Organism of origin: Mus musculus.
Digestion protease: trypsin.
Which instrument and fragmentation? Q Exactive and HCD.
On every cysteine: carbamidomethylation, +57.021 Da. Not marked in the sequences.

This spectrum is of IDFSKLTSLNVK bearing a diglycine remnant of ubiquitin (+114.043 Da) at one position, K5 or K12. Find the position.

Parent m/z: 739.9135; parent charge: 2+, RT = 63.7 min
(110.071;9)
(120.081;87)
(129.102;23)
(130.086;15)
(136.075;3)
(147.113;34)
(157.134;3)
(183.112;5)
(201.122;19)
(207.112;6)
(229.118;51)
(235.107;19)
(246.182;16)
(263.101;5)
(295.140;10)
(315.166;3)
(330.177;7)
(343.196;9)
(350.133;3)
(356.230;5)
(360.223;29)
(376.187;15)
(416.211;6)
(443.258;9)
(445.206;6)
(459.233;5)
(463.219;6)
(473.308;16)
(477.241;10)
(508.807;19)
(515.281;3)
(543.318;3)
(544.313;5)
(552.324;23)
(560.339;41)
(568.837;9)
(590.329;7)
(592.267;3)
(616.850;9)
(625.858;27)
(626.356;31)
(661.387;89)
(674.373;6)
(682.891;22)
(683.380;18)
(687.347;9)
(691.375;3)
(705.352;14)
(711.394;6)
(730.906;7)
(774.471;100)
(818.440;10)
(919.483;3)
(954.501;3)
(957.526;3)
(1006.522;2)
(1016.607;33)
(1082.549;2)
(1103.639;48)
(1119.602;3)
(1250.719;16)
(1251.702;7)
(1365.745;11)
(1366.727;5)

The peptide is IDFSK(+114.04)LTSLNVK; the site is K5. There is a fit between y5 at 560.339, y6 at 661.387 and y7 at 774.471 and K5, and none between y5 at 560.339, y6 at 661.387 and y7 at 774.471 and K12.

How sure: confident, 99%
Marked peaks: Imm-F 120.08, y1-H2O 129.10, y1-NH3 130.09, y1 147.11, a2 201.12, internal FS-CO 207.11, b2 229.12, internal FS 235.11, y2 246.18, internal DF 263.10, internal SLN 315.17, internal SK(+114.04) 330.18, y3-NH3 343.20, internal DFS 350.13, internal K(+114.04)L 356.23, y3 360.22, b3 376.19, internal TSLN 416.21, internal SK(+114.04)L 443.26, b4-H2O 445.21, b4 463.22, y4 473.31, y8^2 508.81, y5-NH3 543.32, y9^2 552.32, y5 560.34, internal FSK(+114.04)L 590.33, internal DFSK(+114.04) 592.27, y10-H2O^2 616.85, y10^2 625.86, y10^2 isotope 626.36, y6 661.39, y11-H2O^2 674.37, b5-H2O 687.35, b5 705.35, prec-H2O^2 730.91, y7 774.47, b6 818.44, b7 919.48, b8 1006.52, y8 1016.61, y9 1103.64, b9 1119.60, y10 1250.72, y11 1365.75